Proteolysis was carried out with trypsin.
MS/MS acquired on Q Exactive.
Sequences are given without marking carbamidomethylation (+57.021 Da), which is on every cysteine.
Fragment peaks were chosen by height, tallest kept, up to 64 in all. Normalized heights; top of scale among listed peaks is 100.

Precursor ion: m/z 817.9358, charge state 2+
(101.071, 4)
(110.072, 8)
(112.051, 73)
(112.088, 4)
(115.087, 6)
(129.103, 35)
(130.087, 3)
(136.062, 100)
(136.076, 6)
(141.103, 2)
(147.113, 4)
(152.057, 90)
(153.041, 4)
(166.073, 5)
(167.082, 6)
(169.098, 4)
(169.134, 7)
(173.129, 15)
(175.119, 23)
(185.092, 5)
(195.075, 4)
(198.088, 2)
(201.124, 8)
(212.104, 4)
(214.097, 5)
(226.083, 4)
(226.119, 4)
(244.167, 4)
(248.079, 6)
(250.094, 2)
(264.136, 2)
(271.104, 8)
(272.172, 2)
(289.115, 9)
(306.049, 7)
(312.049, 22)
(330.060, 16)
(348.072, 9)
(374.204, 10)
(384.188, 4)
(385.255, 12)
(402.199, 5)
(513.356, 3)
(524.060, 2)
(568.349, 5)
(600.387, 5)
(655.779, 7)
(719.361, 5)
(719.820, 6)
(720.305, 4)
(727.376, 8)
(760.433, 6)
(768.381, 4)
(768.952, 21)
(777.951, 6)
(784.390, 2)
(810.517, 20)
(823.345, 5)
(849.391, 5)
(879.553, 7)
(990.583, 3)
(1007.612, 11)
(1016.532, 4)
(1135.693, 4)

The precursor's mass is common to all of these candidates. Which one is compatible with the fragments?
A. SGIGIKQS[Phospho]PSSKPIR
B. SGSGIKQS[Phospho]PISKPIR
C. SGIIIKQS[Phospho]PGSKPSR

B
Matched ions (b and y): 4 for A, 7 for B and 1 for C.

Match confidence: secure
Peak annotations: Q immonium (101.071), R-NH3 immonium (112.088), y(1) (175.119), b(4)-H2O (271.104), b(4) (289.115), a(5) (374.204), b(5)-H2O (384.188), y(3) (385.255), b(5) (402.199), y(4) (513.356), y(10)-H3PO4++ (568.349), y(5) (600.387), b(8)-H3PO4 (727.376), precursor-H3PO4++ (768.952), y(7) (810.517), y(8)-H3PO4 (879.553), y(9)-H3PO4 (1007.612), y(10)-H3PO4 (1135.693)